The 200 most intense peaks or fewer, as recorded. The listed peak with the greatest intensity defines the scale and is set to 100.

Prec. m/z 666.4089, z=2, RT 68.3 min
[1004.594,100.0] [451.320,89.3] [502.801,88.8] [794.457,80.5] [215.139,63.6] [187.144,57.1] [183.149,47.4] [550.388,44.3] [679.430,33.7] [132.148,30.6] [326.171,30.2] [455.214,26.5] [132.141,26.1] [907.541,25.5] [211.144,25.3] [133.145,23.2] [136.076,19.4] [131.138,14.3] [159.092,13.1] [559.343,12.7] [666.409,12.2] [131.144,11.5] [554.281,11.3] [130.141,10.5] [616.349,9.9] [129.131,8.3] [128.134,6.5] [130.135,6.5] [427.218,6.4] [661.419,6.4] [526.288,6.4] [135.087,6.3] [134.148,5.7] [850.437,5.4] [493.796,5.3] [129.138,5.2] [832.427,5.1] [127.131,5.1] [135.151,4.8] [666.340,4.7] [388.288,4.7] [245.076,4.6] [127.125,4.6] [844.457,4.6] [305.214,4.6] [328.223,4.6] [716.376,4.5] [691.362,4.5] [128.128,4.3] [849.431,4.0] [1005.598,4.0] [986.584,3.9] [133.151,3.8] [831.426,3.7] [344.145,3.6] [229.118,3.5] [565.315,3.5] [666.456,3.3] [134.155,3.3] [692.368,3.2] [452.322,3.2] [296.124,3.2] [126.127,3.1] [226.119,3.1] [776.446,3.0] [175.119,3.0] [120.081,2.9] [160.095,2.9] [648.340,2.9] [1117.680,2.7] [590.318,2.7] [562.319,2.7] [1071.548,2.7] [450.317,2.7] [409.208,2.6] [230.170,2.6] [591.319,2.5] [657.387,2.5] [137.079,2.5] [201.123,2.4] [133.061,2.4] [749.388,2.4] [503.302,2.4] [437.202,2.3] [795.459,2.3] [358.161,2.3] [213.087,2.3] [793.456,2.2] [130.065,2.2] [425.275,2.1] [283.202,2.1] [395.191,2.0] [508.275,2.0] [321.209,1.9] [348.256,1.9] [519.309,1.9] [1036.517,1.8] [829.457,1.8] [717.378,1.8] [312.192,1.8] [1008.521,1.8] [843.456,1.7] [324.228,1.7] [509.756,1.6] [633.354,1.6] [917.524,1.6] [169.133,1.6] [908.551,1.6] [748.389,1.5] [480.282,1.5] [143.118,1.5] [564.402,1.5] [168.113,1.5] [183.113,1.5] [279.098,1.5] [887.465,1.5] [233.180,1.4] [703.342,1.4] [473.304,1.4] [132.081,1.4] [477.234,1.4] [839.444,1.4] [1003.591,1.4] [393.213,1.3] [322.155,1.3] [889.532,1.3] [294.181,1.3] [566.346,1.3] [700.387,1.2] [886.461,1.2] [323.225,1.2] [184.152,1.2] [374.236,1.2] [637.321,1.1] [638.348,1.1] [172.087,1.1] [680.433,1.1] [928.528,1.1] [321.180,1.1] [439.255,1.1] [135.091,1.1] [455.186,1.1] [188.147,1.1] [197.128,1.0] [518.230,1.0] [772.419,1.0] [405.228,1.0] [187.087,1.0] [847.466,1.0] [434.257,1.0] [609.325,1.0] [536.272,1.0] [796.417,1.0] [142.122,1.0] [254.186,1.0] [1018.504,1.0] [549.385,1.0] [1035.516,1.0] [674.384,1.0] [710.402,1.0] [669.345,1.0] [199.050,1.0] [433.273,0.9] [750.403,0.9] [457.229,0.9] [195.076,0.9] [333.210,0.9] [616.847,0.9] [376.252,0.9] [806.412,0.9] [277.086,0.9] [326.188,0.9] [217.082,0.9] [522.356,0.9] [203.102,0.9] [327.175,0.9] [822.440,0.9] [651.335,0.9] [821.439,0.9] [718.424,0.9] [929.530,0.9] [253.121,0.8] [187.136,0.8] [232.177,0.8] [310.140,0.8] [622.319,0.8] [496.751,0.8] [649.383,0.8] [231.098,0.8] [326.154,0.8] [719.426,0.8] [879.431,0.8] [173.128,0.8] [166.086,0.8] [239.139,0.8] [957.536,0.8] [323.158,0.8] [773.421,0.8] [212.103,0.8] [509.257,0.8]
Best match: TLIPLDEVK[TMTpro] (prob. 99%)
Precursor mass error: -0.0 ppm
Intensity explained: 78%
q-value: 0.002
From protein: Importin-4 (Ipo4, Q8VI75)
Protein's organism: Mus musculus
Neutral mass: 1330.803 Da
Peak annotations: reporter at 126.127, reporter at 127.125, reporter at 127.131, reporter at 128.128, reporter at 128.134, reporter at 129.131, reporter at 129.138, reporter at 130.135, reporter at 130.141, reporter at 131.138, reporter at 131.144, reporter at 132.141, reporter at 132.148, reporter at 133.145, reporter at 133.151, reporter at 134.148, reporter at 134.155, reporter at 135.151, int. IP-CO at 183.149, int. IP-CO+i at 184.152, a2 at 187.144, a2+i at 188.147, b2-H2O at 197.128, int. LD-CO at 201.123, int. IP at 211.144, b2 at 215.139, int. DE-CO at 217.082, int. LD at 229.118, int. DE at 245.076, tag ion at 305.214, int. LIP at 324.228, int. PLD at 326.171, int. PLD+i at 327.175, b3 at 328.223, int. DEV at 344.145, int. LDE at 358.161, b4 at 425.275, int. IPLD at 439.255, y1 at 451.320, y1+i at 452.322, int. PLDE at 455.214, int. LDEV at 457.229, y6-H2O²⁺ at 493.796, y6²⁺ at 502.801, y6²⁺+i at 503.302, y2 at 550.388, int. PLDEV at 554.281, y7²⁺ at 559.343, y3-H2O at 661.419, precursor²⁺ at 666.409, y3 at 679.430, y3+i at 680.433, y4-H2O at 776.446, y4 at 794.457, y4+i at 795.459, y5-H2O at 889.532, y5 at 907.541, y5+i at 908.551, y6-H2O at 986.584, y6 at 1004.594, y6+i at 1005.598, y7 at 1117.680

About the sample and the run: The biological material was derived from Mus musculus. Sample conditions: extract: streptavidin-enriched biotinylated proteins; fraction: fraction 3. Peptides were generated by digestion with trypsin. The fragments were produced by HCD.